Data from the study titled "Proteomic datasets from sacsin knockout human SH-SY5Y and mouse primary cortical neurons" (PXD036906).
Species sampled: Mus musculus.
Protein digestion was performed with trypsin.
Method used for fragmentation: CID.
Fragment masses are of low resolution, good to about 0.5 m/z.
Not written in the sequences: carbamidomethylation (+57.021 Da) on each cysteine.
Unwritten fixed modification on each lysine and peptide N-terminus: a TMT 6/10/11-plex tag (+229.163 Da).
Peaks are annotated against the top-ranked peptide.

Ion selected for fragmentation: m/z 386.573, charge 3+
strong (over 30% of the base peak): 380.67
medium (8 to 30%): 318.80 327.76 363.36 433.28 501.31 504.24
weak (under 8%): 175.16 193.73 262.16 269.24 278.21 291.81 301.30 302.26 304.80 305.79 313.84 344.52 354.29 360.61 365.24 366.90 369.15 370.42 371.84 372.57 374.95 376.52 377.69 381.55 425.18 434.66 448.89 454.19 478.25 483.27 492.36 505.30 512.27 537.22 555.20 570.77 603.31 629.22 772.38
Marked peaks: y2 at 433.28, y3 at 504.24, b2 at 454.19, b3 at 555.20, b3^2+ at 278.21, b4^2+ at 327.76, b5^2+ at 363.36, b4-18^2+ at 318.80, parent-18^3+ at 380.67, y3 isotope at 505.30
Peptide call: SHTVAGK (confidence 95%)
Elemental formula: C45[13C]8H90N12[15N]2O14
Monoisotopic mass: 1156.6970 Da
Intensity explained: 63%
Bond coverage: 4 of 6
Taxon: Mus musculus